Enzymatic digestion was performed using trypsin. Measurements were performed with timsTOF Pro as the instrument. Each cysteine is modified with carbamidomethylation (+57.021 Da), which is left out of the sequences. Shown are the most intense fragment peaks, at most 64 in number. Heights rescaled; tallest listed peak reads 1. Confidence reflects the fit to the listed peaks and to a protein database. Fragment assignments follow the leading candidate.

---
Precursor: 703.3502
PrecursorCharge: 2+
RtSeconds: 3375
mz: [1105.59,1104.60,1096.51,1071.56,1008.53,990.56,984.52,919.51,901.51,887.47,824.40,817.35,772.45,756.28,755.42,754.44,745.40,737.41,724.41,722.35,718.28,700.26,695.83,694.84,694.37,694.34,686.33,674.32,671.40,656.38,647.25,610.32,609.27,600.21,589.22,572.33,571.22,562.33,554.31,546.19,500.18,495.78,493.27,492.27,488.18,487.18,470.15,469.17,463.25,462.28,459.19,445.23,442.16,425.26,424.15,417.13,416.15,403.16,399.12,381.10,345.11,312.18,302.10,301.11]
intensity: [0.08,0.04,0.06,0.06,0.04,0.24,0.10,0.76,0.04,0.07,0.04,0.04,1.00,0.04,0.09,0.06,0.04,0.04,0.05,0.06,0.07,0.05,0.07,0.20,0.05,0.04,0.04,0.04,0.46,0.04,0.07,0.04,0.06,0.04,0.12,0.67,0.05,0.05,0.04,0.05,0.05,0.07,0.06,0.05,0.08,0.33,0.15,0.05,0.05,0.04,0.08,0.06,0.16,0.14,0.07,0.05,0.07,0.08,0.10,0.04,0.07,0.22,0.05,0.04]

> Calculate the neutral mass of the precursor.
The neutral mass is 1404.686 Da, from (m/z − 1.00728) × 2.

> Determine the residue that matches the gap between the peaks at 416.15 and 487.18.
The gap is 71.03, which matches alanine (A), residue mass 71.04.

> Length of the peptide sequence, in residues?
12 amino acid residues.

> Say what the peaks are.
int(DNA) at 301.11 | b3 at 302.10 | y2 at 312.18 | int(DDN) at 345.11 | b4-NH3 at 399.12 | b4 at 416.15 | y3 at 425.26 | a5 at 459.19 | b5-H2O at 469.17 | b5-NH3 at 470.15 | b5 at 487.18 | y8^2 at 495.78 | y4 at 572.33 | y10^2 at 610.32 | y5 at 671.40 | precursor-H2O^2 at 694.34 | precursor-NH3^2 at 694.84 | b7-NH3 at 718.28 | y6-H2O at 754.44 | y6-NH3 at 755.42 | y6 at 772.45 | b8-NH3 at 817.35 | y7-H2O at 901.51 | y7 at 919.51 | y8 at 990.56 | y9 at 1104.60

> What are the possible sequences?
ADDNAFTVFIHR
Confidence: 99%

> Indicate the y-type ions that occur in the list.
y2, y3, y4, y5, y6, y7, y8, y9 and y10.

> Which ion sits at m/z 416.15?
The signal at m/z 416.15 is annotated b4: the first 4 residues (ADDN), charge 1+.

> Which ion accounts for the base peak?
m/z 772.45 is labelled y6, which refers to the last 6 residues (TVFIHR), charge 1+.

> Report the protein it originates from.
5'-nucleotidase (EDS130_LOCUS39608, A0A815PQF0, Adineta ricciae), residues 319 to 330; the same sequence is also encoded elsewhere (other genes: 1).